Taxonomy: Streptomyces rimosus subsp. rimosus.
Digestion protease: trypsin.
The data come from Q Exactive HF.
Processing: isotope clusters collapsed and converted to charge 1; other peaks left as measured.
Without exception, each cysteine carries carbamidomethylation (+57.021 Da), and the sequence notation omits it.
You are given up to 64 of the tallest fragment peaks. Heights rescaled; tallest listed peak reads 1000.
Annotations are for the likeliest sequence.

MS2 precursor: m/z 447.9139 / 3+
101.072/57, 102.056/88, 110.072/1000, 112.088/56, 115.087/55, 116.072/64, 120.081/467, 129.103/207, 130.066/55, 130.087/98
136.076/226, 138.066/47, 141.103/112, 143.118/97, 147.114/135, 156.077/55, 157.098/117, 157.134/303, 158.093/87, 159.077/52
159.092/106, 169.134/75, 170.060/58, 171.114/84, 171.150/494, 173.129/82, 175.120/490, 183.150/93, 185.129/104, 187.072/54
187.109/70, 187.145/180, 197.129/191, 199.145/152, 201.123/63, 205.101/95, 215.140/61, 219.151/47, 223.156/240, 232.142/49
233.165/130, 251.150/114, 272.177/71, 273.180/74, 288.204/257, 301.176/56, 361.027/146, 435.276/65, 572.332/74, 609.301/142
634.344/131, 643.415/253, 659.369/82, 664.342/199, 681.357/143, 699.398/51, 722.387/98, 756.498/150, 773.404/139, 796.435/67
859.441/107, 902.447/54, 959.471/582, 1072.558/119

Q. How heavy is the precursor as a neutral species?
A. The expression (m/z − 1.00728) × 3 evaluates to 1340.720 Da.

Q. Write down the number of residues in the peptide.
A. 12 residues.

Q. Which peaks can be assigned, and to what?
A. 175.120 y1 +R | 288.204 y2 +I | 435.276 y3 +F | 572.332 y4 +H | 659.369 y5 +S | 773.404 y6 +N | 902.447 y7 +E | 959.471 y8 +G | 1072.558 y9 +L | 199.145 b2 +VV | 158.093 y1-17 | 171.150 a2 | 143.118 internal VA-28 | 157.134 internal AL-28 | 159.077 internal GE-28 | 171.114 internal VA | 185.129 internal AL | 187.072 internal GE | 102.056 imm(E) | 110.072 imm(H) | 112.088 imm(R-17) | 120.081 imm(F)

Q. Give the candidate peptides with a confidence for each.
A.
1) VVALGENSHFIR: near certain, 99%

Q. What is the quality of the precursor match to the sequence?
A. The deviation from the calculated m/z of 447.9140 is -0.2 ppm.

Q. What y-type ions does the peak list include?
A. y1, y2, y3, y4, y5, y6, y7, y8 and y9.

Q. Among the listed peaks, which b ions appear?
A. b2.

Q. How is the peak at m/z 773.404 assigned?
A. The annotation at m/z 773.404 is y6, which stands for the last 6 residues (NSHFIR), charge 1+.